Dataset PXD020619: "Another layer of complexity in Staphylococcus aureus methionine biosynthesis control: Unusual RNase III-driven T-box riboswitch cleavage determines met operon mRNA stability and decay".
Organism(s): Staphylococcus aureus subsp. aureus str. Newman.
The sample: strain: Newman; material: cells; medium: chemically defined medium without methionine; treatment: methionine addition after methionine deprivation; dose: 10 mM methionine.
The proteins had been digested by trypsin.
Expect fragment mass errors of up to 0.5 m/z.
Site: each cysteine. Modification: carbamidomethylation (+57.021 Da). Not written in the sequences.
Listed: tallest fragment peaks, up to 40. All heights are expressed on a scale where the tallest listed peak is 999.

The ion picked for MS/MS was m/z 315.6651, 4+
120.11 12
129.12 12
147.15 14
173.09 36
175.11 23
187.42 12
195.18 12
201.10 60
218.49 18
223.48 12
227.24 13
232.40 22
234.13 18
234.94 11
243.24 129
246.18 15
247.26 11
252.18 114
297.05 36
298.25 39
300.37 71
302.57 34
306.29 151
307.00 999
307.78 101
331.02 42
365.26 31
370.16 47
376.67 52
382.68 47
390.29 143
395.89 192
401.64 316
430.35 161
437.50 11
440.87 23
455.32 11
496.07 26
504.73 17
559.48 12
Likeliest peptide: GGHQTFEEKVK
Confidence: confident, 99%
Modified residues: none
Formula: C55H86N16O18
Error: +0.5 ppm
Backbone bonds with an ion: 4 of 10
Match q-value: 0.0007
Order not fixed by the main ion series: G2-H3, F6-K11
Peaks accounted for: 390.29: y6^2 | 440.87: y7^2 | 401.64: y10^3 | 252.18: b3 | 395.89: y10-H2O^3 or y10-NH3^3